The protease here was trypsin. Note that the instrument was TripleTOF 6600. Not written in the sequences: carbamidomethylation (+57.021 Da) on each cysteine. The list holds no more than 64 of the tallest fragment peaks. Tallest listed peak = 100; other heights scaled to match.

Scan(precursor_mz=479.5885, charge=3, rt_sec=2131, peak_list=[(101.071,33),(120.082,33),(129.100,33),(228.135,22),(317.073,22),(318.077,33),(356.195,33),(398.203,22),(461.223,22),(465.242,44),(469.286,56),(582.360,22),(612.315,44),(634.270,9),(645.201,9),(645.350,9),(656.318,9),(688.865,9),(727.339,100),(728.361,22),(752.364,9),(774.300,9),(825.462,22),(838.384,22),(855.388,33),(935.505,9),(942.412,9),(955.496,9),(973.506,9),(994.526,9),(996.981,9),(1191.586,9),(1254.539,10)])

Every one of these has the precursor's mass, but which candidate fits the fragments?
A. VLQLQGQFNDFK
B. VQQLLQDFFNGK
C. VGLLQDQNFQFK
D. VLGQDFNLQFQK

VQQLLQDFFNGK, listed as B.

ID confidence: confident
Fragment annotation: 101.071 (imm Q) | 120.082 (imm F) | 228.135 (b(2)) | 356.195 (b(3)) | 465.242 (y(4)) | 469.286 (b(4)) | 582.360 (b(5)) | 612.315 (y(5)) | 727.339 (y(6)) | 825.462 (b(7)) | 838.384 (y(7)-NH3) | 855.388 (y(7)) | 955.496 (b(8)-NH3)